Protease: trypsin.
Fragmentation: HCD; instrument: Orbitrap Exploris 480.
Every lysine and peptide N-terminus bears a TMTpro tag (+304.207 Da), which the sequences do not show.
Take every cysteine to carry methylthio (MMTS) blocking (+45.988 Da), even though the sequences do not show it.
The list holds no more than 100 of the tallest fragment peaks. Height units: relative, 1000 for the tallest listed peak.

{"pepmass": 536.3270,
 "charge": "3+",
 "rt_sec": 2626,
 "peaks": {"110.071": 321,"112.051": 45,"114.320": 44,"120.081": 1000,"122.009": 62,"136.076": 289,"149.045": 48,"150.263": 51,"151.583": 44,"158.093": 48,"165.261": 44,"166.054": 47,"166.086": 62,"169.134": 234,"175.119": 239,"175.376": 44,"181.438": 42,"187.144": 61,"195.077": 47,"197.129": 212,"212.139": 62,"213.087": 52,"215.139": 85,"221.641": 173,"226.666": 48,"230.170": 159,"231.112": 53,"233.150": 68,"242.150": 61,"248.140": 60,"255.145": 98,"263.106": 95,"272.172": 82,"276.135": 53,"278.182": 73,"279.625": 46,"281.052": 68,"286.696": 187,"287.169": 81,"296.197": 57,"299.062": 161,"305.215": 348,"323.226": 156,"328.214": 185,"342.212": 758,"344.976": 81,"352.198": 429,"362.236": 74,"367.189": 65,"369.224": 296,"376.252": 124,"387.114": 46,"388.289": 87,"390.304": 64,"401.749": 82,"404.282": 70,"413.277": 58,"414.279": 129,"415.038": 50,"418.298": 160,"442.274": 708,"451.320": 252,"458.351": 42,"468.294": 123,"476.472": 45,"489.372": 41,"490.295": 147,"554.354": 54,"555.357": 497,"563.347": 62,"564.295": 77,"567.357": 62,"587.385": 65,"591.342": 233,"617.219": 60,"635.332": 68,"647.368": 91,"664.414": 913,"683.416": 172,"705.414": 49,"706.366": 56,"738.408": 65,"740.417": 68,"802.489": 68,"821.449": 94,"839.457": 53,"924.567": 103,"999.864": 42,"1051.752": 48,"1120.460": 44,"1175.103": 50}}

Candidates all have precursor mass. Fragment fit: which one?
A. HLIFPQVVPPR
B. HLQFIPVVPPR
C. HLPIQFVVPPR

The answer is B. Ion matches (b and y): 9 for A, 13 for B and 9 for C.

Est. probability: 0.99
What each peak is: {"120.08": "immonium F", "664.41": "y6", "342.21": "b3++", "442.27": "b1", "555.36": "b2", "352.20": "y3-NH3", "305.22": "intact tag", "110.07": "immonium H", "369.22": "y3", "175.12": "y1", "169.13": "internal PV-CO", "197.13": "internal PV", "221.64": "b1++", "683.42": "b3", "414.28": "a1", "468.29": "y4", "924.57": "y8", "255.15": "y2-NH3", "272.17": "y2", "278.18": "b2++", "567.36": "y5", "242.15": "internal LQ", "248.14": "internal QF-CO", "296.20": "internal PVV", "276.14": "internal QF", "158.09": "y1-NH3"}